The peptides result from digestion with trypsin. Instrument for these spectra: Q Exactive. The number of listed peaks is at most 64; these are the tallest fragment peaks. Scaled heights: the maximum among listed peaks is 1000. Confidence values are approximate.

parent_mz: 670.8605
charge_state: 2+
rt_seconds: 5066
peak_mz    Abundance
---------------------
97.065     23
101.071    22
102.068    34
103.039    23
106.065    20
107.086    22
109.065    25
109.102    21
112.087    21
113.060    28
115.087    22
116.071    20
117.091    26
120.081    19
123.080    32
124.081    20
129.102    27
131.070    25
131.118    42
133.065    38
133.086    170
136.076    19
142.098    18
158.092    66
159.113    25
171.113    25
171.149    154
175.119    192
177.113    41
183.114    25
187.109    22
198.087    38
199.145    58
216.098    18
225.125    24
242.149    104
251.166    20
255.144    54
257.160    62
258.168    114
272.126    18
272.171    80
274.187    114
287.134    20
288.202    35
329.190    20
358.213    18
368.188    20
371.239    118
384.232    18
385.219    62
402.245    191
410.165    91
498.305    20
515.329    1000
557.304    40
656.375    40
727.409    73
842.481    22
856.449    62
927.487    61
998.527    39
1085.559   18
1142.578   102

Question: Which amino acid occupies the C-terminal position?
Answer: Arginine, i.e. R.

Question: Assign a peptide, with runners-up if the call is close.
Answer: VVGSAAEAVADVPR
Probability: 99%
Next best: n/a

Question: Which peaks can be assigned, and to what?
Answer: 175.119 is y1 | 171.149 is a2 | 371.239 is y3 | 242.149 is int. AVA | 1142.578 is y12 | 272.171 is y2 | 727.409 is y7 | 158.092 is y1-NH3 | 856.449 is y8 | 927.487 is y9 | 199.145 is b2 | 255.144 is y2-NH3 | 557.304 is y5 | 656.375 is y6 | 998.527 is y10 | 198.087 is int. GSA-H2O | 112.087 is imm. R-NH3 | 287.134 is int. GSAA | 216.098 is int. GSA | 1085.559 is y11 | 272.126 is int. AAE

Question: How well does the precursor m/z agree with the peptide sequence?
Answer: With a calculated m/z of 670.8621, the error comes to -2.3 ppm.

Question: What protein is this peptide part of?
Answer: 3-oxoacid CoA-transferase, A subunit (scoA, I7F9T4), residues 6 to 19.

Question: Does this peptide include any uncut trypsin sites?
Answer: No.